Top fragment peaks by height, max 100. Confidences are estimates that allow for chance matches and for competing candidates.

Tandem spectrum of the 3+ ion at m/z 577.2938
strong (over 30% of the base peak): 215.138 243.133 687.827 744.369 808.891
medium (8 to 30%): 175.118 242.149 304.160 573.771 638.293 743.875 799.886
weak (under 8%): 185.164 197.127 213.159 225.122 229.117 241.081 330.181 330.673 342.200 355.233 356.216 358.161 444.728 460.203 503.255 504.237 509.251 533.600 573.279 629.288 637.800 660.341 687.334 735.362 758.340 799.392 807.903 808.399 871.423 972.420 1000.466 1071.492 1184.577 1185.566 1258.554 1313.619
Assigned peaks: {"y1 +R": 175.118, "y2 +E": 304.160, "y4 +AQ(+0.98)": 504.237, "y5 +R": 660.341, "y5(2+)": 330.673, "y7(2+) +LD": 444.728, "y8(2+) +E": 509.251, "y9(2+) +E": 573.771, "y10(2+) +E": 638.293, "y11(2+) +V": 687.827, "y12(2+) +L": 744.369, "y13(2+) +Q(+0.98)": 808.891, "b2 +IQ(+0.98)": 243.133, "b3 +L": 356.216, "y6-NH3": 758.340, "y7-NH3": 871.423, "y8-NH3": 1000.466, "y10-NH3": 1258.554, "y10-H2O(2+)": 629.288, "y12-H2O(2+)": 735.362, "y13-H2O(2+)": 799.886, "b2-H2O": 225.122, "a2": 215.138, "internal LV-CO": 185.164, "internal LV": 213.159, "internal VE": 229.117, "internal Q(+0.98)LV": 342.200, "internal VEE": 358.161}
Suggested sequence: IQ(+0.98)LVEEELDRAQ(+0.98)ER
Conf.: leaning, 70%
Runners-up: IQLVEEELDRAQ(+0.98)ER as its M+1 isotope, doubtful, 25%
Deamidation and a 13C precursor both add about 1 Da.
Precursor neutral mass: 1728.860 Da

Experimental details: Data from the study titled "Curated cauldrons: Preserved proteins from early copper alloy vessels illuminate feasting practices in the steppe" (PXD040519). The material is from Ovis aries. Experimental condition: material: food residue from copper-alloy cauldron; setting: archaeological burial context. The protease here was trypsin. Tandem mass spectra were obtained on Q Exactive.